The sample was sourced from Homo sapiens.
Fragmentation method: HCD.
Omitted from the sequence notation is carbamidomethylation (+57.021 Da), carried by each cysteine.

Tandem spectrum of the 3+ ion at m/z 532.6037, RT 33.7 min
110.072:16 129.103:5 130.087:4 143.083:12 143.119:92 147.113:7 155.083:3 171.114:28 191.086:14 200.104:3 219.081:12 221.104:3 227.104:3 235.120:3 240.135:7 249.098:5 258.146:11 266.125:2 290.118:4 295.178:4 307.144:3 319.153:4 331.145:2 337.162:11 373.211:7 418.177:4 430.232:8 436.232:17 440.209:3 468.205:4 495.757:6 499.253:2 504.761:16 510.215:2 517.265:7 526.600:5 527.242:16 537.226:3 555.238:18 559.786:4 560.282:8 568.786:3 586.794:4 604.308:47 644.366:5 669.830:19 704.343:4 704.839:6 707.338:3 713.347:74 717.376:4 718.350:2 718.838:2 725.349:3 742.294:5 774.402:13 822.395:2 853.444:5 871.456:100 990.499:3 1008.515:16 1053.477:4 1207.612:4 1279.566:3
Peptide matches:
* GLSMAQHPGLSSGPEK - high, 99%
Modifications: none; Monoisotopic mass: 1594.7773 Da; Bond coverage: 12 of 15; Organism: Homo sapiens; Order not fixed by the main ion series: G1-L2, L10-S11, P14-E15
Matched peaks: 147.113 = y1, 373.211 = y3, 430.232 = y4, 517.265 = y5, 717.376 = y7, 774.402 = y8, 871.456 = y9, 436.232 = y9^2, 1008.515 = y10, 504.761 = y10^2, 568.786 = y11^2, 1207.612 = y12, 604.308 = y12^2, 669.830 = y13^2, 713.347 = y14^2, 171.114 = b2, 258.146 = b3, 725.349 = b7, 822.395 = b8, 440.209 = b9^2, 129.103 = y1-H2O, 130.087 = y1-NH3, 499.253 = y5-H2O, 853.444 = y9-H2O, 990.499 = y10-H2O, 495.757 = y10-H2O^2, 559.786 = y11-H2O^2, 560.282 = y11-NH3^2, 704.343 = y14-H2O^2, 704.839 = y14-NH3^2, 240.135 = b3-H2O, 707.338 = b7-H2O, 143.119 = a2, 526.600 = precursor-H2O^3, 155.083 = PG internal, 191.086 = SM-CO internal, 200.104 = AQ internal, 219.081 = SM internal, 227.104 = PE internal, 235.120 = HP internal, 266.125 = QH internal, 290.118 = SMA internal, 331.145 = MAQ internal, 337.162 = AQH internal, 418.177 = SMAQ internal, 468.205 = MAQH internal, 110.072 = imm H